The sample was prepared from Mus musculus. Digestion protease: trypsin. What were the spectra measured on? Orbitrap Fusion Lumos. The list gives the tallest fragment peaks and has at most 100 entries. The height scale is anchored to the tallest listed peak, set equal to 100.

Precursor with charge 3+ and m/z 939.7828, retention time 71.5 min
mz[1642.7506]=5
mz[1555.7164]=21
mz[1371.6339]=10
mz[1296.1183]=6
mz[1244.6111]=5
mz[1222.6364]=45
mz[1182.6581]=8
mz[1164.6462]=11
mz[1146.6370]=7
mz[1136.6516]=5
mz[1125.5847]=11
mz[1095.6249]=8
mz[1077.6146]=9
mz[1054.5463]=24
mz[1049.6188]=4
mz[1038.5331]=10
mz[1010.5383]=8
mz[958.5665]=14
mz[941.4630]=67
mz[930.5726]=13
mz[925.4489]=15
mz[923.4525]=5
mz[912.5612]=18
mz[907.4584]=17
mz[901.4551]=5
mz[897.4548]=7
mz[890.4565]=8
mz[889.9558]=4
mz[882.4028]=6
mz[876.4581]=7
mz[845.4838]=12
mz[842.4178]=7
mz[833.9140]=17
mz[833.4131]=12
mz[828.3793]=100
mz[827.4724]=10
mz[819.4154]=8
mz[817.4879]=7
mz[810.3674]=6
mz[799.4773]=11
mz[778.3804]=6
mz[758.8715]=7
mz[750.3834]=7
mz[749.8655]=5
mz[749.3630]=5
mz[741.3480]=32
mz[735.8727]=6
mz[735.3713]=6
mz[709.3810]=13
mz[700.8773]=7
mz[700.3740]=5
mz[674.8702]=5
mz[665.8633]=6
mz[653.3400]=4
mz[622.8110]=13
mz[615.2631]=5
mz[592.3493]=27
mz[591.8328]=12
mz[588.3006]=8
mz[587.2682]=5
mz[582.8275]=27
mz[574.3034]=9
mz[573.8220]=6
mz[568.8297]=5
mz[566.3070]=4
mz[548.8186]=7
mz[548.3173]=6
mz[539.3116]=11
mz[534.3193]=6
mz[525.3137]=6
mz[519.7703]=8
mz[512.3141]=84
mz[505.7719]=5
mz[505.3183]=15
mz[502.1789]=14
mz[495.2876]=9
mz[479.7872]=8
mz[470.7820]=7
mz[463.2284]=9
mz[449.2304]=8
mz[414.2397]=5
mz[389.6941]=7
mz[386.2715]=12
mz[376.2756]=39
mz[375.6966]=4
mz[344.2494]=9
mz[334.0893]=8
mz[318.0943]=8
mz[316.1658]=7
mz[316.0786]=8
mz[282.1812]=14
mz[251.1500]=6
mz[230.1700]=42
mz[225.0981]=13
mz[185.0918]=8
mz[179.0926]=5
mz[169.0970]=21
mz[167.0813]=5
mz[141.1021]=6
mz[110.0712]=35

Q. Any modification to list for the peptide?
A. Yes, specifically a TMT 6/10/11-plex tag on the N-terminus, phosphorylation on S3, methylthio (MMTS) blocking on C12, methylthio (MMTS) blocking on C18 and a TMT 6/10/11-plex tag on K21.

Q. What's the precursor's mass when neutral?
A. The calculation (m/z − 1.00728) × 3 returns 2816.327 Da.

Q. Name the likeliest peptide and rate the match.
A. (+229.16)-RGS(+79.97)PAFLHSPSC(+45.99)PAIISC(+45.99)SEK(+229.16) (0.99)

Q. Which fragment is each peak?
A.
110.0712 immonium H
141.1021 PA-CO internal
167.0813 SP-H2O internal
169.0970 PA internal
185.0918 SP internal
225.0981 HS internal
230.1700 tag ion
251.1500 LH internal
282.1812 PAI internal
316.0786 PSC(+45.99)-H2O internal
316.1658 PAF internal
318.0943 C(+45.99)PA internal
334.0893 PSC(+45.99) internal
376.2756 y(1)+
386.2715 b(1)+
389.6941 b(5)++
414.2397 b(6)-H3PO4++
463.2284 b(6)++
470.7820 b(7)-H3PO4++
502.1789 PSC(+45.99)PA internal
505.3183 y(2)+
512.3141 b(3)-H3PO4+
519.7703 b(7)++
539.3116 b(8)-H3PO4++
566.3070 PAFLH internal
582.8275 b(9)-H3PO4++
588.3006 b(8)++
592.3493 y(3)+
615.2631 PSC(+45.99)PAI internal
622.8110 b(9)-H2O++
653.3400 PAFLHS internal
674.8702 b(11)-H3PO4++
741.3480 y(4)+
749.3630 b(12)-H3PO4++
749.8655 b(12)-H3PO4++ 13C
750.3834 a(5)+
778.3804 b(5)+
810.3674 y(5)-H2O+
827.4724 b(6)-H3PO4+
828.3793 y(5)+
833.4131 b(14)-H3PO4++
833.9140 b(14)-H3PO4++ 13C
882.4028 b(14)++
889.9558 b(15)-H3PO4++
890.4565 b(15)-H3PO4++ 13C
897.4548 a(6)+
923.4525 y(6)-H2O+
925.4489 b(6)+
941.4630 y(6)+
1010.5383 a(7)+
1038.5331 b(7)+
1054.5463 y(7)+
1077.6146 b(8)-H3PO4+
1125.5847 y(8)+
1164.6462 b(9)-H3PO4+
1222.6364 y(9)+
1244.6111 b(9)-H2O+
1371.6339 y(10)+
1555.7164 y(12)+
1642.7506 y(13)+